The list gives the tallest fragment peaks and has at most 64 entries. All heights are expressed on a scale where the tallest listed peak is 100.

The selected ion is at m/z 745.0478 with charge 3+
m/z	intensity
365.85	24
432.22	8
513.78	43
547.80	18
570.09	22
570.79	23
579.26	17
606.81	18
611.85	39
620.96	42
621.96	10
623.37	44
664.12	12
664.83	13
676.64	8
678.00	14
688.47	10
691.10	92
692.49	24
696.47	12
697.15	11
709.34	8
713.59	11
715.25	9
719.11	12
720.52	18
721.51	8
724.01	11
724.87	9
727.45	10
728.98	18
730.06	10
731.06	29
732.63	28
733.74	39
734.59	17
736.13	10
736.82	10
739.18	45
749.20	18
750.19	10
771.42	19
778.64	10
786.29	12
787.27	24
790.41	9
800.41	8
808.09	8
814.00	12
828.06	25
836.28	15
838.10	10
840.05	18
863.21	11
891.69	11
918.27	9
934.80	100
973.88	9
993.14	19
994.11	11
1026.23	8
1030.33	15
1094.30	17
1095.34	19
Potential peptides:
1. [+229.1629]-HFYWYLTN[+0.9840]EGIQYLR, probability 90%
Molecular formula: C105[13C]4H150N23[15N]O27 | Precursor mass error: +0.4 ppm | Bonds covered: 9 of 14 | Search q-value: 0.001
Assigned peaks:
mz,ion
432.22,b(4)++
513.78,b(5)++
547.80,y(9)++
570.09,b(6)++
579.26,y(4)
611.85,b(7)-H2O++
620.96,b(7)++
676.64,y(11)-H2O++
733.74,b(9)-H2O++
739.18,precursor-H2O+++
749.20,y(6)
750.19,y(6) isotope
771.42,b(10)++
778.64,y(12)++
828.06,b(11)++
863.21,b(4)
891.69,b(12)++
1026.23,b(5)
1094.30,y(9)

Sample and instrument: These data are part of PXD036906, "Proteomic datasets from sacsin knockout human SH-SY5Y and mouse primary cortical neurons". Sample: Mus musculus. Proteolysis was carried out with trypsin. Note that fragmentation was by CID. Fragment m/z values are accurate only to about 0.5.